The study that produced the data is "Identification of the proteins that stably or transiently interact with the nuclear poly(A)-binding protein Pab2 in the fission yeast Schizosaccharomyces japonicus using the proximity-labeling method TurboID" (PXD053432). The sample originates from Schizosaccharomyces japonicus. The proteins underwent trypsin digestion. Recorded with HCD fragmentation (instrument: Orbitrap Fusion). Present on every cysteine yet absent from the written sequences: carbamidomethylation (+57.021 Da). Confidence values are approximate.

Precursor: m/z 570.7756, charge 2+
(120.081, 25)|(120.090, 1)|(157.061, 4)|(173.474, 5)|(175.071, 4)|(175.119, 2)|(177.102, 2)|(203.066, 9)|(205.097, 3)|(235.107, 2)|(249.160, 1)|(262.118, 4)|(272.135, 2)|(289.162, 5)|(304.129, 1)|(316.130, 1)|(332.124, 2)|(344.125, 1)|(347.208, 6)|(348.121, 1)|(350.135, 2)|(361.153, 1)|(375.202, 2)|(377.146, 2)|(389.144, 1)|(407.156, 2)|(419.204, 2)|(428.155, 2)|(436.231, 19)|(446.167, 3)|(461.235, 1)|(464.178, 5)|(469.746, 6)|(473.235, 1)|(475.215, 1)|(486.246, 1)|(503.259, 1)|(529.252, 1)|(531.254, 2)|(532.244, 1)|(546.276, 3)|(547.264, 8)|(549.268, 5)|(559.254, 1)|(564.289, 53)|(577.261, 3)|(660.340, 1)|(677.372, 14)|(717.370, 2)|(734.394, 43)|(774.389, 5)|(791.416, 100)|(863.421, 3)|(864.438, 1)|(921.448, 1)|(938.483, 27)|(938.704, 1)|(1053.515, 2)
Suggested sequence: SDFGGIQFNR - near certain, 99%
Modifications: none | Calculated mass: 1139.5360 Da | Mass error: +0.6 ppm | Matched intensity: 90% | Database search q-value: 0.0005 | Protein: 60S ribosomal protein L28/L44 (rpl44, B6JWF0) | Position in protein: 23-32 | Residues whose order the peaks leave open: none
Peaks accounted for: imm. F (120.081); a2 (175.071); y1 (175.119); internal FG-CO (177.102); b2 (203.066); internal FG (205.097); internal FN (262.118); y2-NH3 (272.135); y2 (289.162); b3-H2O (332.124); b3 (350.135); internal FGGI (375.202); internal DFGG (377.146); b4-H2O (389.144); b4 (407.156); y3-NH3 (419.204); y3 (436.231); b5-H2O (446.167); y8-NH3++ (461.235); b5 (464.178); y8++ (469.746); internal IQFN (503.259); y4-H2O (546.276); y4-NH3 (547.264); a6 (549.268); b6-H2O (559.254); y4 (564.289); b6 (577.261); y5 (677.372); y6-NH3 (717.370); y6 (734.394); y7-NH3 (774.389); y7 (791.416); y8 (938.483); y9 (1053.515)